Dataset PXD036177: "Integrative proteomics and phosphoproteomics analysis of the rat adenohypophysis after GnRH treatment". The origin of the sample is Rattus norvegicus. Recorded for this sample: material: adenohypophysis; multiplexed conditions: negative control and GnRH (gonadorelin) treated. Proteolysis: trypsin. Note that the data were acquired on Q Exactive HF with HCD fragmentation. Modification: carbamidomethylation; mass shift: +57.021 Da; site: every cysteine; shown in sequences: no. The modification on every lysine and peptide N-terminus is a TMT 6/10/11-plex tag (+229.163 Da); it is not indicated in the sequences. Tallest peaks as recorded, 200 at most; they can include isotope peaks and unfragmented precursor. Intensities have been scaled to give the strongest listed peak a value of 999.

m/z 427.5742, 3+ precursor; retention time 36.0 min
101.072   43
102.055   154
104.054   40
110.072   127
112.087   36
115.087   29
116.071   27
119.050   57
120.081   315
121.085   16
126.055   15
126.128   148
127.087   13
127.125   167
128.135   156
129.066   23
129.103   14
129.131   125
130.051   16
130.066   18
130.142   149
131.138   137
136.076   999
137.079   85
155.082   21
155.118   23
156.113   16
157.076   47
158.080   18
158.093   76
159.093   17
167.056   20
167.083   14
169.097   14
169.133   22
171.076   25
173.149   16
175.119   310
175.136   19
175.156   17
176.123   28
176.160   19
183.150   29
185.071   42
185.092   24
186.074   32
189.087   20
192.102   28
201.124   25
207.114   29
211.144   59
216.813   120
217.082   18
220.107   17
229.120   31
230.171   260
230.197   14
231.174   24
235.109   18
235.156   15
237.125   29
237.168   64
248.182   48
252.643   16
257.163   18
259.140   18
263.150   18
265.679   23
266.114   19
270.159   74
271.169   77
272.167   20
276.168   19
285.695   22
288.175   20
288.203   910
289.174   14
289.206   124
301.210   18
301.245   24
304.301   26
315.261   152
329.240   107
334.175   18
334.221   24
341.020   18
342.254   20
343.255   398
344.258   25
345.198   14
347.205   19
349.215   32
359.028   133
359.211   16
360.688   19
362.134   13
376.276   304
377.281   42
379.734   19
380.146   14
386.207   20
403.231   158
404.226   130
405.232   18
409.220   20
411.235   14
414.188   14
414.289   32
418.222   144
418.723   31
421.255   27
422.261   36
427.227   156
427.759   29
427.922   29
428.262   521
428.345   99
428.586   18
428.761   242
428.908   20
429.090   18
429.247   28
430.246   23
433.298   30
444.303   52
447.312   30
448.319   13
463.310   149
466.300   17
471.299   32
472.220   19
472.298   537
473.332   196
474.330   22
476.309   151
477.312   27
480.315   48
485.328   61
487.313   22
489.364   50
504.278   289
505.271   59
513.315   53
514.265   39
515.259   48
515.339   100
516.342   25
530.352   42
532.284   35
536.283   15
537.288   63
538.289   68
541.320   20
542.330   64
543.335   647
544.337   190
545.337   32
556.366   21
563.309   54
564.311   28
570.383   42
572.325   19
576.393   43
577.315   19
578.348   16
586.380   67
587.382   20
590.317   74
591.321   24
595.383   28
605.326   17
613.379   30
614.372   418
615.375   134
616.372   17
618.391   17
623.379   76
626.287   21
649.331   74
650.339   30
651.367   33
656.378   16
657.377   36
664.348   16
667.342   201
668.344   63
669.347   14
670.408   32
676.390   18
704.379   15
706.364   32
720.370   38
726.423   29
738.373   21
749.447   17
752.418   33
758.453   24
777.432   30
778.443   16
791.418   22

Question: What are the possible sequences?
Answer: LEAAYTDLR (99%)

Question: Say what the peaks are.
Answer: {"102.055": "E immonium", "112.087": "R-NH3 immonium", "126.128": "reporter ion", "127.125": "reporter ion", "128.135": "reporter ion", "129.131": "reporter ion", "130.142": "reporter ion", "131.138": "reporter ion", "136.076": "Y immonium", "137.079": "Y immonium iso1", "158.093": "y1-NH3+", "175.119": "y1+", "176.123": "y1+ iso1", "189.087": "int TD-CO", "201.124": "int DL-CO", "207.114": "int AY-CO", "217.082": "int TD", "229.120": "int DL", "230.171": "intact tag", "231.174": "intact tag iso1", "235.109": "int AY", "252.643": "y4++", "288.203": "y2+", "289.206": "y2+ iso1", "315.261": "a1+", "334.175": "y5++", "343.255": "b1+", "344.258": "b1+ iso1", "360.688": "y6-H2O++", "362.134": "int YTD-H2O", "380.146": "int YTD", "386.207": "y3-NH3+", "403.231": "y3+", "444.303": "a2+", "472.298": "b2+", "504.278": "y4+", "515.339": "a3+", "516.342": "a3+ iso1", "543.335": "b3+", "544.337": "b3+ iso1", "545.337": "b3+ iso2", "586.380": "a4+", "587.382": "a4+ iso1", "614.372": "b4+", "615.375": "b4+ iso1", "649.331": "y5-H2O+", "650.339": "y5-H2O+ iso1", "667.342": "y5+", "668.344": "y5+ iso1", "669.347": "y5+ iso2", "720.370": "y6-H2O+", "738.373": "y6+", "777.432": "b5+"}

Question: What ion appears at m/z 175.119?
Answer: Ion y1+ is the peak at m/z 175.119: the last residue (R), charge 1+.